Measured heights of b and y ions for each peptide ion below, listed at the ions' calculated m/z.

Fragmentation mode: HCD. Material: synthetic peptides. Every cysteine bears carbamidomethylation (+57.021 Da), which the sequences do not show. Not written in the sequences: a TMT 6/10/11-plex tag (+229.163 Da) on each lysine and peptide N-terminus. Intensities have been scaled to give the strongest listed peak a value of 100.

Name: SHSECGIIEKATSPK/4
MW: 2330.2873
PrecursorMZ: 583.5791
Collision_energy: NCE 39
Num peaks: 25
227.634 56 b2^2+
237.168 10 y2^2+
271.150 49 b3^2+
317.202 47 b1
335.672 29 b4^2+
376.276 64 y1
415.687 23 b5^2+
444.198 51 b6^2+
454.261 90 b2
473.328 100 y2
500.740 4 b7^2+
541.293 31 b3
545.355 24 y6^2+
560.361 32 y3
609.877 40 y7^2+
661.408 24 y4
666.419 56 y8^2+
670.336 41 b4
722.961 6 y9^2+
732.445 24 y5
751.471 9 y10^2+
800.432 3 b10^2+
830.366 13 b5
887.388 41 b6
1000.472 10 b7

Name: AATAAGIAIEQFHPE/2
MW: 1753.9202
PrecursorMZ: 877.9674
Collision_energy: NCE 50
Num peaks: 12
148.060 1 y1
245.113 23 y2
301.207 28 b1
372.244 27 b2
382.172 1 y3
473.292 31 b3
544.329 38 b4
615.366 31 b5
672.388 100 b6
785.472 21 b7
856.509 16 b8
969.593 1 b9

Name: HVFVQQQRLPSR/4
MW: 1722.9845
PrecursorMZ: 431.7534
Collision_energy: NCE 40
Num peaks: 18
175.119 22 y1
184.118 12 b1^2+
233.652 2 b2^2+
262.151 3 y2
307.187 2 b3^2+
314.698 1 y5^2+
359.204 26 y3
367.229 100 b1
378.727 2 y6^2+
442.757 5 y7^2+
466.298 38 b2
472.288 12 y4
506.786 14 y8^2+
556.320 17 y9^2+
613.366 10 b3
629.854 10 y10^2+
679.389 1 y11^2+
712.434 1 b4

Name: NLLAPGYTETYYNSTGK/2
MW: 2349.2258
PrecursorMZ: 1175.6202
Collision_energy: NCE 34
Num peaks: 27
344.213 25 b1
376.276 7 y1
433.297 14 y2
457.297 50 b2
534.345 9 y3
570.381 82 b3
621.377 13 y4
641.418 100 b4
735.420 14 y5
738.471 1 b5
795.493 3 b6
855.415 6 y13^2+
890.933 2 y14^2+
898.483 15 y6
958.556 4 b7
1059.604 2 b8
1061.547 8 y7
1162.594 8 y8
1188.646 3 b9
1289.694 2 b10
1291.637 4 y9
1392.684 5 y10
1555.748 1 y11
1612.769 3 y12
1709.822 28 y13
1780.859 6 y14
1893.943 2 y15

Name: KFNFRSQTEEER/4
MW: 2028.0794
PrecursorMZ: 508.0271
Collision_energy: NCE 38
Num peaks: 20
175.119 85 y1
294.218 20 b1^2+
304.162 100 y2
367.752 15 b2^2+
384.574 10 b5^3+
424.773 55 b3^2+
433.204 25 y3
456.271 5 b7^3+
489.954 10 b8^3+
498.308 30 b4^2+
532.968 45 b9^3+
562.247 25 y4
575.982 55 b10^3+
618.997 35 b11^3+
619.874 15 b6^2+
663.294 30 y5
721.837 15 y11^2+
791.353 10 y6
798.949 5 b9^2+
878.385 20 y7

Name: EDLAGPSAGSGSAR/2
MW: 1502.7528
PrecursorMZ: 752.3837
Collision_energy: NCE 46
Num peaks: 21
175.119 32 y1
246.156 5 y2
333.188 2 y3
359.213 20 b1
390.210 5 y4
459.225 2 y11^2+
474.240 100 b2
477.242 3 y5
534.263 5 y6
587.324 27 b3
605.300 5 y7
658.361 23 b4
692.332 2 y8
715.382 28 b5
789.385 6 y9
846.406 9 y10
899.467 5 b7
917.444 7 y11
970.504 1 b8
1030.528 14 y12
1145.555 3 y13

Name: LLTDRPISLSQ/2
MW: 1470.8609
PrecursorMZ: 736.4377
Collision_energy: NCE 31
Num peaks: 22
147.076 13 y1
234.108 24 y2
343.254 36 b1
347.193 2 y3
414.761 9 b5^2+
434.225 4 y4
456.338 16 b2
519.829 6 b7^2+
557.386 6 b3
563.345 10 b8^2+
619.887 18 b9^2+
644.361 10 y6
663.403 35 b10^2+
672.413 100 b4
800.462 34 y7
828.514 8 b5
915.489 4 y8
1016.537 13 y9
1038.651 3 b7
1129.621 24 y10
1238.767 4 b9
1325.799 3 b10

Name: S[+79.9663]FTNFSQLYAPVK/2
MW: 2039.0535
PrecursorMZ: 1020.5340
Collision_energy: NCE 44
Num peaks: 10
376.276 97 y1
397.169 15 b1
475.344 13 y2
544.237 1 b2
572.397 100 y3
643.434 30 y4
759.328 5 b4
806.497 7 y5
906.396 1 b5
919.581 3 y6

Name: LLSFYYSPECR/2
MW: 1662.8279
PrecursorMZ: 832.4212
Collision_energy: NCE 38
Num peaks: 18
175.119 35 y1
335.150 63 y2
343.254 100 b1
456.338 44 b2
543.370 49 b3
561.245 24 y4
648.277 16 y5
690.439 39 b4
811.340 14 y6
853.502 40 b5
974.404 17 y7
1016.565 20 b6
1103.597 14 b7
1121.472 12 y8
1208.504 29 y9
1321.588 23 y10
1329.693 3 b9
1489.724 3 b10

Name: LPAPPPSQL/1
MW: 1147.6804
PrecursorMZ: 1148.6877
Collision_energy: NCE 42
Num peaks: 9
260.160 8 y2
343.254 87 b1
347.193 6 y3
440.307 32 b2
444.245 26 y4
511.344 27 b3
541.298 100 y5
608.397 2 b4
638.351 16 y6